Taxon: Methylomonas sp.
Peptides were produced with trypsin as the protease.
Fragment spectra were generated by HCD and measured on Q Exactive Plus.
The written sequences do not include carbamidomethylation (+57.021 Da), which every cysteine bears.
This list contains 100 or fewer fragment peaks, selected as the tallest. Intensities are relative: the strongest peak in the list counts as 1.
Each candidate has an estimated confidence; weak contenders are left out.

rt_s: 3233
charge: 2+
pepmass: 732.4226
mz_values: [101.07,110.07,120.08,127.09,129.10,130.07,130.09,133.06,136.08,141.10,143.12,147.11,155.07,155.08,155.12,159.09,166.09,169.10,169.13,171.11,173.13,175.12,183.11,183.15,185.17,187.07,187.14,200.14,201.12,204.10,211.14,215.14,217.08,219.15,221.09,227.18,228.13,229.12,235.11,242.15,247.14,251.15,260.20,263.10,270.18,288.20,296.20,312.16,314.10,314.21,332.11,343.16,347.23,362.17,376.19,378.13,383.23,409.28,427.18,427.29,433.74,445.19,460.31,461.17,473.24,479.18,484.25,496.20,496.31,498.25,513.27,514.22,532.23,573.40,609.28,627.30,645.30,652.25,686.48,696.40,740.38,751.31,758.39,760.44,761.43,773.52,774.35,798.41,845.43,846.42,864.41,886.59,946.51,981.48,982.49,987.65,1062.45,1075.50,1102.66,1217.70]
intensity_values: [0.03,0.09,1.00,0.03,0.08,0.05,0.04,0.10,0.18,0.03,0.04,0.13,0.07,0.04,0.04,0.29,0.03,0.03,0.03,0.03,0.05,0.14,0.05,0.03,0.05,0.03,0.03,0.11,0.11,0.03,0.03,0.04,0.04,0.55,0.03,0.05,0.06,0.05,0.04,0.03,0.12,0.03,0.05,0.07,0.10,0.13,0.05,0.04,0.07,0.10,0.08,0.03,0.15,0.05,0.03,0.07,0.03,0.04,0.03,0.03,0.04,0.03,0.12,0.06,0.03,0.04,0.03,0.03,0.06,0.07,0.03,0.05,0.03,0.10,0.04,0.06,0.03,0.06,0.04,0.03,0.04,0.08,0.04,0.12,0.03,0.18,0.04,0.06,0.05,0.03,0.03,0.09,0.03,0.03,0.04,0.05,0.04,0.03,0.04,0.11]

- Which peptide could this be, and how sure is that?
  VFDDTISLLLSIK
Posterior probability: 0.99

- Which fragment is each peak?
  120.08 (imm. F); 129.10 (y1-H2O); 130.09 (y1-NH3); 147.11 (y1); 219.15 (a2); 247.14 (b2); 260.20 (y2); 296.20 (internal ISL-H2O); 314.10 (internal DDT-H2O); 314.21 (internal ISL); 332.11 (internal DDT); 347.23 (y3); 362.17 (b3); 378.13 (internal FDD); 427.29 (internal ISLL); 445.19 (internal DDTI); 460.31 (y4); 479.18 (internal FDDT); 573.40 (y5); 686.48 (y6); 773.52 (y7); 886.59 (y8); 987.65 (y9); 1102.66 (y10); 1217.70 (y11)